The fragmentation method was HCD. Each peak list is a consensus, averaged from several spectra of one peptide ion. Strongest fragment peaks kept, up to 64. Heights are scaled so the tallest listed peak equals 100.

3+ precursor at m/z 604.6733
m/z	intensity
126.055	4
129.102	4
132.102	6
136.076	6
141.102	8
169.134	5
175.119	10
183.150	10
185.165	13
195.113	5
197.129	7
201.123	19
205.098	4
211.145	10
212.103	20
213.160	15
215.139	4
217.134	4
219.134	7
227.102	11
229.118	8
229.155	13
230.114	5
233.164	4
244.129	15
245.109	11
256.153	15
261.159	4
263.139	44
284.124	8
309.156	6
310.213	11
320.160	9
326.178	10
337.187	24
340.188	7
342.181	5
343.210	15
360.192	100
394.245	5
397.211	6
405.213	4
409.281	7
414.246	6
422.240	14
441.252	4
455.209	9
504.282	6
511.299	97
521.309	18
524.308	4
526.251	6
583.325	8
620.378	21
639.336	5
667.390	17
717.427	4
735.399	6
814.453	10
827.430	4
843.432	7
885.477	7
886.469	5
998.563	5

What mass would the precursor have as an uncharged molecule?
1810.998 Da, from (m/z − 1.00728) × 3.

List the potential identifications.
VLFPEIDALFGVPAPAR
Certainty: almost certain, 99%

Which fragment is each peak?
y(1) (175.119) | y(3) (343.210) | y(4) (414.246) | y(5) (511.299) | y(5)^2+ (256.153) | y(7) (667.390) | b(2) (213.160) | b(8) (885.477) | b(9) (998.563) | a(2) (185.165) | internal PAPA (337.187) | internal PEI (340.188) | internal PEID (455.209) | internal PEIDA (526.251) | internal PEIDAL (639.336) | b(8) M+1 (886.469)

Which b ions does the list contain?
b2, b8 and b9.

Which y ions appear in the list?
y1, y3, y4, y5 and y7.